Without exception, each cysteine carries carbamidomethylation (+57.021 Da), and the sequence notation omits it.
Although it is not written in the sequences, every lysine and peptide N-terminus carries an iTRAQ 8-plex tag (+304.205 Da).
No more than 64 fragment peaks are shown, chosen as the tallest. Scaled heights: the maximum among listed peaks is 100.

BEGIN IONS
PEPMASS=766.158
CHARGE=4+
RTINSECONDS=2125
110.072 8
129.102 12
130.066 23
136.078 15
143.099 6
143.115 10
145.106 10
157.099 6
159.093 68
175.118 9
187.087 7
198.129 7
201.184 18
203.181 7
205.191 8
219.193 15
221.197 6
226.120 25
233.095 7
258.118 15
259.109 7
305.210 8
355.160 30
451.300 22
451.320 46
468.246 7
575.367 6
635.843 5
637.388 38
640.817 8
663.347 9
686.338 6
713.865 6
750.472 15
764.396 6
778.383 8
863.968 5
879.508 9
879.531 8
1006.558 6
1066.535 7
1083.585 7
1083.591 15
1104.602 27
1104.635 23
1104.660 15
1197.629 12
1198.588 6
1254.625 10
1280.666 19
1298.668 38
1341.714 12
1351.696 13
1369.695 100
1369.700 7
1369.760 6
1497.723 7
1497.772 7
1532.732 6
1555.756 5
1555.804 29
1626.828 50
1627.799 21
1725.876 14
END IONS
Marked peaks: 451.320 -> y1 | 637.388 -> y2 | 750.472 -> y3 | 879.531 -> y4 | 1104.635 -> y6 | 575.367 -> b2 | 1083.585 -> b8 | 1197.629 -> b9 | 1298.668 -> b10 | 1369.700 -> b11 | 1555.804 -> b12 | 1626.828 -> b13 | 1725.876 -> b14 | 879.508 -> b6-H2O | 1280.666 -> b10-H2O | 1351.696 -> b11-H2O | 1341.714 -> a11 | 226.120 -> int PQ | 233.095 -> int MT | 355.160 -> int PQE | 468.246 -> int PQEL | 159.093 -> Imm-W | 305.210 -> cleaved tag
Peptide candidates:
  NRPPGAADNTAWAVMTPQELWK - 0.99
Elemental formula: C123[13C]14H213N37[15N]2O38S
Monoisotopic mass: 3060.6065 Da
Bond coverage: 13 of 21
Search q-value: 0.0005
From protein: Clustered mitochondria protein homolog (CLUH, A0ABI8AGX8)
Position in protein: 1071-1092
Precursor neutral mass: 3060.603 Da

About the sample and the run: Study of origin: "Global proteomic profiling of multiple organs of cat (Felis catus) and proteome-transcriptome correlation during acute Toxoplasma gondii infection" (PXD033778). Taxonomy: Felis catus. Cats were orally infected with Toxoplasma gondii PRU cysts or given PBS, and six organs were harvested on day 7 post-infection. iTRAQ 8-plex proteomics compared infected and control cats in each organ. Sample conditions: time: 7 days post-infection. Digestion was done with trypsin. Acquired on TripleTOF 5600.